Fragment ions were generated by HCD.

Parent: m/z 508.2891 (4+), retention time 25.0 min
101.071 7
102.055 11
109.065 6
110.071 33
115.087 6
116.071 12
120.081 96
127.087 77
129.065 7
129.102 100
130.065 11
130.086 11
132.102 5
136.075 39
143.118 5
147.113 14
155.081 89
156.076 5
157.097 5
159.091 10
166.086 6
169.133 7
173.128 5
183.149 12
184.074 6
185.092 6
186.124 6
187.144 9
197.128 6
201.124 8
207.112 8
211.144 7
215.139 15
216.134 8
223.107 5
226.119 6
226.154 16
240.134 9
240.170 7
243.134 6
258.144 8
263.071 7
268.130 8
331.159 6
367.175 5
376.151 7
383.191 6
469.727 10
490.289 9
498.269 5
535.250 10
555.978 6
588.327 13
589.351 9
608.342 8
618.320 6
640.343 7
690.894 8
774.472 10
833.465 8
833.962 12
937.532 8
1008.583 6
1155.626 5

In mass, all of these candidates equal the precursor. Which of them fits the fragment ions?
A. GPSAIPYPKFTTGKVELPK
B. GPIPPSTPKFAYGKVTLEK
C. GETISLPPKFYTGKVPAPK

Answer B: GPIPPSTPKFAYGKVTLEK.

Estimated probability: 0.99
Assignments: 147.11 y1+ | 490.29 y4+ | 589.35 y5+ | 774.47 y7+ | 937.53 y8+ | 1008.58 y9+ | 1155.63 y10+ | 690.89 y12++ | 833.47 y15++ | 555.98 y15+++ | 588.33 y16+++ | 155.08 b2+ | 129.10 y1-H2O+ | 130.09 y1-NH3+ | 258.14 y2-H2O+ | 127.09 a2+ | 240.17 a3+ | 157.10 PS-CO internal | 173.13 VT-CO internal | 183.15 PI-CO internal | 185.09 PS internal | 186.12 GK internal | 187.14 TL-CO internal | 197.13 TL-H2O internal | 201.12 VT internal | 211.14 PI internal | 215.14 TL internal | 226.15 PK internal | 243.13 LE internal | 383.19 PPST internal | 608.34 PPSTPK internal | 102.06 imm. E | 120.08 imm. F | 136.08 imm. Y | 833.96 y15++ isotope